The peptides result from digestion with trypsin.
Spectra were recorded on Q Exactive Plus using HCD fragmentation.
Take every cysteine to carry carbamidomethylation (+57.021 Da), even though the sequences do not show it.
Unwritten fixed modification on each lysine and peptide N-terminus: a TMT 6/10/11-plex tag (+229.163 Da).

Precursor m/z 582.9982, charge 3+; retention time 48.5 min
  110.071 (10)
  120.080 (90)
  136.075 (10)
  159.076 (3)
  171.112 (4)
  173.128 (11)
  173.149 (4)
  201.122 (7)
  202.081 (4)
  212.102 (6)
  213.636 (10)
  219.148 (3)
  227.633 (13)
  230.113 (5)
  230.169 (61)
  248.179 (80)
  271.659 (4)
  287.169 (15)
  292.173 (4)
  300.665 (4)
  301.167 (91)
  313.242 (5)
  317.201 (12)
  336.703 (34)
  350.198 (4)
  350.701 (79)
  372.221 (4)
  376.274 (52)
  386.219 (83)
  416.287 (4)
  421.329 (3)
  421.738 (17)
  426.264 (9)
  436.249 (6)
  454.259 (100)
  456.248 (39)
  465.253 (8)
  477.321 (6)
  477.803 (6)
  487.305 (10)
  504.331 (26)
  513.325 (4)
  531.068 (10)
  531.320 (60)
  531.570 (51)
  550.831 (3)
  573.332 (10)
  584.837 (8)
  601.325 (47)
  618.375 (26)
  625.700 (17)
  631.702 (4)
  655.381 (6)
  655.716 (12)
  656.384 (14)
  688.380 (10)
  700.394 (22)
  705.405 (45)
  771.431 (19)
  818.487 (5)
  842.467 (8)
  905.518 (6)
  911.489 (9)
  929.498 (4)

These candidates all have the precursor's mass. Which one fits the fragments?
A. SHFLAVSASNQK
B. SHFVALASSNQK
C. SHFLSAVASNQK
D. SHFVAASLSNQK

It's D: SHFVAASLSNQK.

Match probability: 99%
Assigned peaks:
110.071 → imm(H)
120.080 → imm(F)
159.076 → internal AS
171.112 → internal VA
173.128 → internal SL-CO
201.122 → internal SL
202.081 → internal SN
212.102 → internal AAS-H2O
227.633 → b2^2+
230.113 → internal AAS
230.169 → tag ion
301.167 → b3^2+
317.201 → b1
350.701 → b4^2+
376.274 → y1
386.219 → b5^2+
421.738 → b6^2+
426.264 → a2
436.249 → b2-H2O
454.259 → b2
456.248 → b7-H2O^2+
465.253 → b7^2+
487.305 → y2-NH3
504.331 → y2
573.332 → a3
601.325 → b3
618.375 → y3
688.380 → y4-NH3
700.394 → b4
705.405 → y4
771.431 → b5
818.487 → y5
842.467 → b6
905.518 → y6
911.489 → b7-H2O
929.498 → b7